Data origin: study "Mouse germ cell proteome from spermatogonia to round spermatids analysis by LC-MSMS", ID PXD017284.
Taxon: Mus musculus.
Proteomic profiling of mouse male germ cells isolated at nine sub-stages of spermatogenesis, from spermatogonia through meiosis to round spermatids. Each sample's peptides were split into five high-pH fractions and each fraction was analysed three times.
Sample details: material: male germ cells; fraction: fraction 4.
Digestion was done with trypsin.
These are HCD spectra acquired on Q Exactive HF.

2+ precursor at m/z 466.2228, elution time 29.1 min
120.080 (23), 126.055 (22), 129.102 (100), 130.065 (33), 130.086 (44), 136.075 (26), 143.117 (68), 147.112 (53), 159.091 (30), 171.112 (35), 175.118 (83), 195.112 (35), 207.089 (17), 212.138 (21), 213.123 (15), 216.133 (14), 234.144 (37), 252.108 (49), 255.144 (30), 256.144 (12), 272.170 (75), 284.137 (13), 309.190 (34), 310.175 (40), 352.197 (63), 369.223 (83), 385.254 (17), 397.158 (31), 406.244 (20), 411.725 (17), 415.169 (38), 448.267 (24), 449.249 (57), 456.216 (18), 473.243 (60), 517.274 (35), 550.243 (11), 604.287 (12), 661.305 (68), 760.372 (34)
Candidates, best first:
1. HNYPWSK 99%
Elemental formula: C44H58N12O11; Calculated mass: 930.4348 Da; Mass error: -4.0 ppm; Intensity explained: 30%; Species: Mus musculus; Measured neutral mass: 930.431 Da; Order taken from the database: H1-N2, P4-W5
Fragment annotation: y1 = 147.112; y2 = 234.144; y4 = 517.274; b2 = 252.108; b3 = 415.169; y1-H2O = 129.102; y1-NH3 = 130.086; y2-H2O = 216.133; b3-H2O = 397.158; immonium Y = 136.075; immonium W = 159.091